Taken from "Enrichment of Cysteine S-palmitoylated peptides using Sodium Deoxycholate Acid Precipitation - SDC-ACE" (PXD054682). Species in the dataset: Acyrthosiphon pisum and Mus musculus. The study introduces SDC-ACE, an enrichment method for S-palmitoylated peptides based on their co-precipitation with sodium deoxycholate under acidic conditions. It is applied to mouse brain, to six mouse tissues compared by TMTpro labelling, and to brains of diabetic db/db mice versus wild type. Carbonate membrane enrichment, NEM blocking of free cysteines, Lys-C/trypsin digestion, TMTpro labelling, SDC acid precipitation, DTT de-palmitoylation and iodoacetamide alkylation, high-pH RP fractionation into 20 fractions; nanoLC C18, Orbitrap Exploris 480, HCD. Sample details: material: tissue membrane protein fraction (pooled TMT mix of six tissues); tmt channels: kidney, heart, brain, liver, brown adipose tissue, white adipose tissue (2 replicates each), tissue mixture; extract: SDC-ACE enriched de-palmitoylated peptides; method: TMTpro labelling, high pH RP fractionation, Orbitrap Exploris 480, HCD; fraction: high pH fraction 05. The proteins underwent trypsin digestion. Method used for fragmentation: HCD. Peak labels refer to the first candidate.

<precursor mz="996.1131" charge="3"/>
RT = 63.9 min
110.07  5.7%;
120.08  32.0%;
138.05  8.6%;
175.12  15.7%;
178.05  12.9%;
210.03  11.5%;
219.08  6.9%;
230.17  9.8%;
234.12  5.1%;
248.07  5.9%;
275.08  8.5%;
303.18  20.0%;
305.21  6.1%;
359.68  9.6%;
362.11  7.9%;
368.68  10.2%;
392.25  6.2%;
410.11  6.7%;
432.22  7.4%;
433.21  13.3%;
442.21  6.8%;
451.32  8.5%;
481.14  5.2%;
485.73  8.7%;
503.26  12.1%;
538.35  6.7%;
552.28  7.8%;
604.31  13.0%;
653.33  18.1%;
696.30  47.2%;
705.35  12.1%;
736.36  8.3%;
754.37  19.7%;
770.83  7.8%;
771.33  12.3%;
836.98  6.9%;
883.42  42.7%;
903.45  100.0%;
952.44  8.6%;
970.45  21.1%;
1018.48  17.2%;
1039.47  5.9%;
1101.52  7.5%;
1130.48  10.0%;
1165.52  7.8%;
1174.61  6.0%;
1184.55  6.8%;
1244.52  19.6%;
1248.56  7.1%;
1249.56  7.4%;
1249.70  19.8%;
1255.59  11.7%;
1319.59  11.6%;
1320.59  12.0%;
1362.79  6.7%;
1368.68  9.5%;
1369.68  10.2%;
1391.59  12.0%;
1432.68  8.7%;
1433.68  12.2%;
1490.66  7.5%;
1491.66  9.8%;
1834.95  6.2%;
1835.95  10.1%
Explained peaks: 903.45 y8, 883.42 b5, 120.08 imm F, 970.45 b6, 303.18 y2, 754.37 b4, 1244.52 b8, 653.33 b3, 1018.48 y9, 175.12 y1, 604.31 y5, 1433.68 y13-CH4SO 13C, 503.26 y4, 705.35 y6, 1320.59 y12-CH4SO 13C, 1391.59 b9, 1319.59 y12-CH4SO, 1130.48 b7, 1491.66 b10 13C, 1432.68 y13-CH4SO, 952.44 b6-H2O, 275.08 internal-C(cam)N, 736.36 b4-H2O, 362.11 internal-SC(cam)N, 552.28 b2, 1165.52 y10, 1101.52 y10-CH4SO, 1490.66 b10, 432.22 y3, 1249.56 y11-CH4SO 13C, 1248.56 y11-CH4SO, 219.08 internal-AM(ox), 410.11 internal-M(ox)M(ox)D, 392.25 b1, 305.21 intact tag, 248.07 internal-SC(cam), 481.14 internal-AM(ox)M(ox)D
Interpretation: (tmtpro)-SC(cam)TTESC(cam)NFVLAM(ox)M(ox)DPTTTAEQR, 99%
Monoisotopic mass: 2985.3149 Da
Explained intensity: 66%
Bonds covered: 19 of 22
Protein: Carnitine O-palmitoyltransferase 1, liver isoform (Cpt1a, P97742)
Location: 607-629
Species: Mus musculus
Observed mass: 2985.317 Da